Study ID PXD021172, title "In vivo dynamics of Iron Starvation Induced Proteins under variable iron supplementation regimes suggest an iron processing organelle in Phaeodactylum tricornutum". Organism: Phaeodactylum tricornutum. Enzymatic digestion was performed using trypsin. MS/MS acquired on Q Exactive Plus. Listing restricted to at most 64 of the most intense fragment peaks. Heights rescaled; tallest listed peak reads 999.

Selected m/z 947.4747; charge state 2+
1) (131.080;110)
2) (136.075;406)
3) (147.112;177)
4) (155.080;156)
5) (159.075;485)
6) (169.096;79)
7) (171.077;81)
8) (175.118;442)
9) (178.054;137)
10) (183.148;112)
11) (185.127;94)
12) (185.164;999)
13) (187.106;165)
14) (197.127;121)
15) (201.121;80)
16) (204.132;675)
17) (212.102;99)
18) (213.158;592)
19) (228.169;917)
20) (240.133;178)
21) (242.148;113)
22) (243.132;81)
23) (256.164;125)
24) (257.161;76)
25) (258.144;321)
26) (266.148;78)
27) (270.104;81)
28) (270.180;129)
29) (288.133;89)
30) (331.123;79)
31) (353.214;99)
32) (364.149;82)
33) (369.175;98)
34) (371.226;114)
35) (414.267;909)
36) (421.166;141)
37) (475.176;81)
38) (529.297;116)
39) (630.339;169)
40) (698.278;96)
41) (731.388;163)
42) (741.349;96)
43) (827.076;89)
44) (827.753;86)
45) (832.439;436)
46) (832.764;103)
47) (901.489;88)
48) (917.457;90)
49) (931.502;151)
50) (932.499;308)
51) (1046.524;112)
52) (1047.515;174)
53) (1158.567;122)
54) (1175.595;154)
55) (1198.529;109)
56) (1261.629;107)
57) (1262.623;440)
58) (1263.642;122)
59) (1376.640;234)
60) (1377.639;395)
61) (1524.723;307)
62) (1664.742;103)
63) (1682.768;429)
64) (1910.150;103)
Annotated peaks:
a2: 185.16
y1-NH3: 187.11
y1: 204.13
b2: 213.16
internal-VGT-H2O: 240.13
internal-VGT: 258.14
b3: 270.18
internal-DSQ: 331.12
b4-H2O: 353.21
internal-TFD: 364.15
b4: 371.23
y3: 414.27
internal-GTFD: 421.17
y4: 529.30
y5: 630.34
y6: 731.39
y7: 832.44
y8: 931.50
y9: 1046.52
y11: 1261.63
y12: 1376.64
y15-NH3: 1664.74
Putative IDs: {"IVGTFDSQDVTTTDPIK[Carbamidomethyl]": "likely"}
Precursor neutral mass: 1892.935 Da